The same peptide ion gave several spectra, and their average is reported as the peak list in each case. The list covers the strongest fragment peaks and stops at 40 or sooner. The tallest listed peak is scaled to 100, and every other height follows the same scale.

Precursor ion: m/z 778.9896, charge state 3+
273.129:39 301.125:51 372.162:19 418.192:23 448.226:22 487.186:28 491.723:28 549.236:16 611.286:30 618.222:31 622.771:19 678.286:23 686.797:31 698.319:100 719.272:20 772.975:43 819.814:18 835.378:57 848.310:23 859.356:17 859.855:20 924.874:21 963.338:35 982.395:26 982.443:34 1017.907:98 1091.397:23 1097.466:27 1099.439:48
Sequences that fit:
  HYADMTEDQFDFHSYC[Carbamidomethyl]LR - 0.99
PTMs: carbamidomethylation on C16 | Calculated monoisotopic mass: 2333.9470 Da | Bonds covered: 15 of 17
Fragment ions: [(273.129, "a2"), (301.125, "b2"), (372.162, "b3"), (418.192, "y6²⁺"), (448.226, "y3"), (487.186, "b4"), (491.723, "y7²⁺"), (549.236, "y8²⁺"), (611.286, "y4"), (618.222, "b5"), (622.771, "y9²⁺"), (678.286, "y10-NH3²⁺"), (686.797, "y10²⁺"), (698.319, "y5"), (719.272, "b6"), (772.975, "precursor-H2O³⁺"), (835.378, "y6"), (848.310, "b7"), (859.356, "y13²⁺"), (859.855, "y13²⁺+i"), (924.874, "y14²⁺"), (963.338, "b8"), (982.395, "y15²⁺"), (982.443, "y7"), (1017.907, "y16²⁺"), (1091.397, "b9"), (1097.466, "y8"), (1099.439, "y17²⁺")]

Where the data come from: The sample under study is from Zea mays. Method used for fragmentation: CID.